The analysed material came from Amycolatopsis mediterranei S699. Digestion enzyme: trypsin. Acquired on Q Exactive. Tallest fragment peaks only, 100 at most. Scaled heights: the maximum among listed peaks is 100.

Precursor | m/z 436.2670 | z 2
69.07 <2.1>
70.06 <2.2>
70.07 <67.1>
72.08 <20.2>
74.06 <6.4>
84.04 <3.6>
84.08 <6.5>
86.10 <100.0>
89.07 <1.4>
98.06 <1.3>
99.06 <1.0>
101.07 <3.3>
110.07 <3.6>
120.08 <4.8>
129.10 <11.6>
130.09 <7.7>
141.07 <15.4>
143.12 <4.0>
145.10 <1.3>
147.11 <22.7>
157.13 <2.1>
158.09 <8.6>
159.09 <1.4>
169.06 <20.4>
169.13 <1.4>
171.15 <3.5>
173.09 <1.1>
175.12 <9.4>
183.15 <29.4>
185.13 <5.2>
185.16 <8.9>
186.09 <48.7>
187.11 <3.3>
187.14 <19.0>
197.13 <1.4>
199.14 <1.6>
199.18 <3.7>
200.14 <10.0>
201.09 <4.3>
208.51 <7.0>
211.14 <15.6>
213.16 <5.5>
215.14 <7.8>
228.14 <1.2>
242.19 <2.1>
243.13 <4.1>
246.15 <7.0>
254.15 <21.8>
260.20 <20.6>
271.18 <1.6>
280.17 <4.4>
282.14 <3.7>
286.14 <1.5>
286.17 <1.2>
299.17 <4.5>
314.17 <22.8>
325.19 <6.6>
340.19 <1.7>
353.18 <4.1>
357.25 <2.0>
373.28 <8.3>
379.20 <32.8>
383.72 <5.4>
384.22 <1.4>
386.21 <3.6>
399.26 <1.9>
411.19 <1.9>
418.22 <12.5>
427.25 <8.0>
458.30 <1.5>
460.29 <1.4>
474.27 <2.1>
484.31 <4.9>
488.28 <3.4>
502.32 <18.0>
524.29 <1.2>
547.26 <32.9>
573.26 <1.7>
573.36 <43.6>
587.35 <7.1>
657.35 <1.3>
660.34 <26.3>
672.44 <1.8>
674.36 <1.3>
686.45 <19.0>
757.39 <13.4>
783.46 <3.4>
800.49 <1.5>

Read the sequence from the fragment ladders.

The neutral mass calculated from the precursor m/z 436.2670 and charge 2+ is 870.519 Da.

The y ions, taken from the C-terminus, build up from water plus a proton (19.018):
y1 147.11: +128.09 = K
y2 260.20: +113.09 = L/I
y3 373.28: +113.08 = L/I
y4 502.32: +129.04 = E
y5 573.36: +71.04 = A
y6 686.45: +113.09 = L/I
y7 800.49: +114.04 = N
Last y -> MH+ (whole peptide): 71.04 = A

For the b series, read from the N-terminus and start from a proton (1.007):
b2 186.09: +185.08 = a gap, perhaps A + N, or G + Q
b3 299.17: +113.08 = L/I

The matching sequence is ANIAEILK, which has a calculated mass of 870.517 Da. The steps do not tell L from I, so the letters chosen there are not shown by the ladders.

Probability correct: 99%
Explained peaks: [(147.11, "y1"), (260.20, "y2"), (373.28, "y3"), (502.32, "y4"), (573.36, "y5"), (686.45, "y6"), (800.49, "y7"), (186.09, "b2"), (299.17, "b3"), (129.10, "y1-H2O"), (130.09, "y1-NH3"), (242.19, "y2-H2O"), (484.31, "y4-H2O"), (783.46, "y7-NH3"), (169.06, "b2-NH3"), (282.14, "b3-NH3"), (353.18, "b4-NH3"), (158.09, "a2"), (271.18, "a3"), (314.17, "int. IAE"), (427.25, "int. IAEI"), (84.04, "E-H2O immonium"), (84.08, "K-NH3 immonium"), (86.10, "L/I immonium")]
Looks chimeric with: IPLEGWR, charge 2, m/z 435.75; its peaks: y1 175.12, b2 211.14, y3 418.22, y4 547.26, y5 660.34, y6 757.39